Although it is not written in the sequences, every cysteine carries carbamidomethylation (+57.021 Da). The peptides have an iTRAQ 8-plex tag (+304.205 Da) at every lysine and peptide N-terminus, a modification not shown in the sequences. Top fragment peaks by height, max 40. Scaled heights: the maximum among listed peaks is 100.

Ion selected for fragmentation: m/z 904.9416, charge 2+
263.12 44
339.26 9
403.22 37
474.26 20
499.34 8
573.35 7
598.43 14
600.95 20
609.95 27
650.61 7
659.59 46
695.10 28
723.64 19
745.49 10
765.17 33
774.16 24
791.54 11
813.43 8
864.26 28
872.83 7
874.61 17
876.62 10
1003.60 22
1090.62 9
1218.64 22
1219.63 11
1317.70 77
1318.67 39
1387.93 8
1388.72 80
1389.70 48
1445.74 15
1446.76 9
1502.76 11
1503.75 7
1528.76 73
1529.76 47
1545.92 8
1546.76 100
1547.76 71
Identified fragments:
263.12	y2 +P[+15.9949]M
499.34	b2 +GH
598.43	b3 +V
745.49	b4 +F
874.61	b5 +E
1003.60	b6 +E
1090.62	b7 +S
1218.64	b8 +Q
609.95	b8^2+
1317.70	b9 +V
659.59	b9^2+
1388.72	b10 +A
695.10	b10^2+
1445.74	b11 +G
723.64	b11^2+
1546.76	b12 +T
774.16	b12^2+
403.22	y4-H2O
474.26	y5-H2O
573.35	y6-H2O
600.95	b8-H2O^2+
1528.76	b12-H2O
1219.63	b8 isotope
1318.67	b9 isotope
1389.70	b10 isotope
1446.76	b11 isotope
1529.76	b12-H2O isotope
1547.76	b12 isotope
Leading candidate: GHVFEESQVAGTP[+15.9949]M
Assignment confidence: about even
Other possibilities: GHVFEESQVAGTPM[+15.9949] (less likely)
Too few site-determining ions to place the modification firmly.
Neutral mass: 1807.869 Da

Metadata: The sample was sourced from Rattus rattus. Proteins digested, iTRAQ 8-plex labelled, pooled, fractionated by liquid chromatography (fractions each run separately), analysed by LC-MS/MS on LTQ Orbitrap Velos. Conditions of this sample: material: INS-1E insulinoma cells; strain: INS-1E. Proteolytic enzyme: trypsin. Precursors were fragmented using CID; instrument: LTQ Orbitrap Velos. Expect fragment mass errors of up to 0.5 m/z.